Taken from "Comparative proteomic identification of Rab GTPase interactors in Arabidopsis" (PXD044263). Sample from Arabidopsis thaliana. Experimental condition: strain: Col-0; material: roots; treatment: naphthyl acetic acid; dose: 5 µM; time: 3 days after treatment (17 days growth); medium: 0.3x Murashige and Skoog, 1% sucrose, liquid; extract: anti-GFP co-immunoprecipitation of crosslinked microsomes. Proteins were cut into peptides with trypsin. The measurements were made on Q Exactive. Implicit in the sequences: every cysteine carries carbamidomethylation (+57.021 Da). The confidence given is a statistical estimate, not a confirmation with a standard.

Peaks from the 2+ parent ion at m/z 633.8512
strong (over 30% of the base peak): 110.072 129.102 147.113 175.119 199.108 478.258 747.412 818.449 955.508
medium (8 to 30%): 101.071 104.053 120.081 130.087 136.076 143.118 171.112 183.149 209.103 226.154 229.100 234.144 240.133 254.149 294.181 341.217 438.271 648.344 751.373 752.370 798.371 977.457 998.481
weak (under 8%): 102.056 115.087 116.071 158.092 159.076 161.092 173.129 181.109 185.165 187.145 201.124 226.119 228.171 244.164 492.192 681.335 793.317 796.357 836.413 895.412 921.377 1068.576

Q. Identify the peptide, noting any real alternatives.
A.
- TPIHAVSTWVR, 99%

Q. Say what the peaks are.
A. y1 175.119; y5 648.344; y6 747.412; y7 818.449; y8 955.508; y8^2+ 478.258; b2 199.108; y1-NH3 158.092; b3-H2O 294.181; a2 171.112; internal-HA-CO 181.109; internal-HA 209.103; immonium H 110.072

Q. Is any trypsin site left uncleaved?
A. The peptide contains none.